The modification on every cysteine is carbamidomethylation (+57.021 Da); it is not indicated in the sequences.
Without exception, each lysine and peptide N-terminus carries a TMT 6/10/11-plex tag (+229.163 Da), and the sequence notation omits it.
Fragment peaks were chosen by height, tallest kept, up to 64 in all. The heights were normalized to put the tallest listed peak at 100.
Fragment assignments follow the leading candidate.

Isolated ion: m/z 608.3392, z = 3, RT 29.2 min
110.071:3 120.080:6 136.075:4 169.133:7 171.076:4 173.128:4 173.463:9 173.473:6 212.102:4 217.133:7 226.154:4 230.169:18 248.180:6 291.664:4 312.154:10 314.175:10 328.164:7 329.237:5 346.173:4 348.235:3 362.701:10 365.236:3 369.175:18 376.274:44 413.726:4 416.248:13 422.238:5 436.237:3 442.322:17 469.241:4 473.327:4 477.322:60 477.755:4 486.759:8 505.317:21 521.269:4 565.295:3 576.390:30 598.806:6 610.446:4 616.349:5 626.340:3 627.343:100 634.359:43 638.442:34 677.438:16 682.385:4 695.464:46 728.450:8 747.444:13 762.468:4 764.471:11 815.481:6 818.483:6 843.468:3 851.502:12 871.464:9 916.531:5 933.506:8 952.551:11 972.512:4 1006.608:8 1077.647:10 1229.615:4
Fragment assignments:
ion	m/z
y(1) +K	376.274
y(2) +T	477.322
y(3) +V	576.390
y(4) +T	677.438
y(5) +S	764.471
y(6) +S	851.502
y(7) +T	952.551
b(1) +W	416.248
b(3) +PN	627.343
b(5) +PF	871.464
b(6) +T	972.512
y(5)-NH3	747.444
b(9)-H2O	1229.615
a(5)	843.468
internal-PN	212.102
internal-PFT-H2O	328.164
internal-PFT	346.173
immonium F	120.080
whole tag	230.169
Ranked matches:
1. WPNPFTSSTVTK [99%]
Modifications: only the fixed ones | Precursor mass error: -4.0 ppm | Explained intensity: 48% | Backbone bonds with an ion: 9 of 11 | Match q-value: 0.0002 | Source protein: Uncharacterized protein (CTHT_0045800, G0S9G5) | Residues: 42-53 | Observed mass: 1821.996 Da | Stretches of unproven order: P2-N3, P4-F5
Probable second peptide in the scan: VLPVGPVDAIEEK [z=3] - b(2) 442.322, y(2) 505.317, y(3) 634.359, b(4) 638.442, b(5) 695.464, y(5) 818.483, y(6) 933.506, b(8) 1006.608, b(9) 1077.647

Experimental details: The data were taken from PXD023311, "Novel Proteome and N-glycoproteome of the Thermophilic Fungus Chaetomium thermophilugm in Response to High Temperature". Species of origin: Thermochaetoides thermophila. Recorded for this sample: strain: CGMCC 3.17990; material: mycelium; medium: CCM medium; time: 3 days growth; temperature: 30, 50 and 55 °C mixed in one TMT set; fraction: 14. Protease used: trypsin. Fragmentation by HCD; spectra measured on Q Exactive Plus.